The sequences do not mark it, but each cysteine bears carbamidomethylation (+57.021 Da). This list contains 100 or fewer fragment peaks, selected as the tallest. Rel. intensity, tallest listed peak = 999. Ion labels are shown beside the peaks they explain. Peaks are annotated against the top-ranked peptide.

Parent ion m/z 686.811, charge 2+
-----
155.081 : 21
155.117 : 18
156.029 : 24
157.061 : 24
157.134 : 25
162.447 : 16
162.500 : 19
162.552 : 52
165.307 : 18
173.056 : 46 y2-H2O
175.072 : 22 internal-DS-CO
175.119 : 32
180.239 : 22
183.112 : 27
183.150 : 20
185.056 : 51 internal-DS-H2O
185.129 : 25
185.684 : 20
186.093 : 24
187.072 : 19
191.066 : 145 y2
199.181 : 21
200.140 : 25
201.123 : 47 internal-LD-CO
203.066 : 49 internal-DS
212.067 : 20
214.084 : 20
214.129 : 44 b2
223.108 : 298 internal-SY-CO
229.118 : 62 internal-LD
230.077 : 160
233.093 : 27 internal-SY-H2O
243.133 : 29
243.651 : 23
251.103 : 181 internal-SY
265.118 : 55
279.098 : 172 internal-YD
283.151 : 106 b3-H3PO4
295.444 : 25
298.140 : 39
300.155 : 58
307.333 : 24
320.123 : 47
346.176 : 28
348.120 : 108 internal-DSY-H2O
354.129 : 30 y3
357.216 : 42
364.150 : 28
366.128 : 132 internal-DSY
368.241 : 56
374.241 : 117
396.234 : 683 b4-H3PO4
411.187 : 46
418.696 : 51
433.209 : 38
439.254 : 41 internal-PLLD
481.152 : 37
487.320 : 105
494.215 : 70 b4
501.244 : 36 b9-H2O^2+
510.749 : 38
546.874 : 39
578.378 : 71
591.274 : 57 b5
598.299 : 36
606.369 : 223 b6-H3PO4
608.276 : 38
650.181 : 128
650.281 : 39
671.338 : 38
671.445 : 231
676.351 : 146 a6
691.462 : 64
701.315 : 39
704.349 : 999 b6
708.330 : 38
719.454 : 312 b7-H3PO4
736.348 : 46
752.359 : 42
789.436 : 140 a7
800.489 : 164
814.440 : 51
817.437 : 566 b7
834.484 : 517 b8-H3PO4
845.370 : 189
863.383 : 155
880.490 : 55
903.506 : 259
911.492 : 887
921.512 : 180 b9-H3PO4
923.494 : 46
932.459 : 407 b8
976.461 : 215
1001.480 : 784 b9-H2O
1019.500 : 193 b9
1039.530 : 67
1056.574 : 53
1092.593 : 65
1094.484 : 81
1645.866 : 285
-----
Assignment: RGS[Phospho]LPLLDSYDG (99%)
Explained intensity: 58%
Backbone bonds with an ion: 8 of 11
Observed mass: 1371.607 Da
Order not shown by the fragments: R1-G2, S3-L4, D11-G12

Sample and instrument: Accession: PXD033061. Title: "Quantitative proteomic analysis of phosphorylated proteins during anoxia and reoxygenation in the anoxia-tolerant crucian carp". Sample organism: Carassius carassius. Sample details: material: brain; extract: phosphopeptides (TiO2 enrichment). enzyme=trypsin. The instrument used was Q Exactive.